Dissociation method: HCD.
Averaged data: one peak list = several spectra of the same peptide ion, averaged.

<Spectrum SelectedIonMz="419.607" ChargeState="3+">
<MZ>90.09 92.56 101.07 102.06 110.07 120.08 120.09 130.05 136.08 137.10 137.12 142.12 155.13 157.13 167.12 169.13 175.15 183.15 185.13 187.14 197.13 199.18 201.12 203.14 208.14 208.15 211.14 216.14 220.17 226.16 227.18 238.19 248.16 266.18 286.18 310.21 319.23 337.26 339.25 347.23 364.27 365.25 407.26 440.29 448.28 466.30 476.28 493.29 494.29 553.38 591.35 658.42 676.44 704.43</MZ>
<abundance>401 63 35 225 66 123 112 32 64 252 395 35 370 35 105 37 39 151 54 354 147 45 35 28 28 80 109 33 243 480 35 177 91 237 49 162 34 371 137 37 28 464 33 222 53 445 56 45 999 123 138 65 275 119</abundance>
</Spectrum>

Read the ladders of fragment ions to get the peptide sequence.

Taking the precursor at m/z 419.607 with its charge of 3+, we get a neutral mass of 1255.799 Da.

The y ions, taken from the C-terminus, build up from water plus a proton (19.018):
y1 155.13: +136.11 = K(+8.01)
y2 226.16: +71.03 = A
y3 339.25: +113.09 = L/I
y4 440.29: +101.04 = T
y5 553.38: +113.09 = L/I
End of the y ladder to MH+: 703.43 = an open gap

b ladder, read from the N-terminal end, beginning with a proton (1.007):
b2 266.18: +265.17 = possibly H + K
b3 365.25: +99.07 = V
b4 494.29: +129.04 = E
b5 591.35: +97.06 = P
b6 704.43: +113.08 = L/I

Sequence with mass gaps: <265.17>VEPLLTLAK[Label:13C(6)15N(2)]. Leu and Ile weigh the same, so both are written L.

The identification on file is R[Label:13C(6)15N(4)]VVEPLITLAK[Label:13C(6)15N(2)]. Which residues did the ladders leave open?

R[Label:13C(6)15N(4)]V accounts for the 265.17 gap (calc. 265.178).
The peptide's calculated mass is 1255.798 Da.

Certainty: near certain, 99%
Assigned peaks: imm. E = 102.06; y1-H2O = 137.12; y1 = 155.13; int(LA-CO) = 157.13; int(PL-CO) = 183.15; int(LA) = 185.13; int(LI-CO) = 199.18; y2-H2O = 208.15; int(PL) = 211.14; y2 = 226.16; int(LI) = 227.18; a2 = 238.19; b2 = 266.18; int(TLA) = 286.18; a3 = 337.26; y3 = 339.25; b3 = 365.25; y4 = 440.29; a4 = 466.30; b4 = 494.29; y5 = 553.38; b5 = 591.35; a6 = 676.44; b6 = 704.43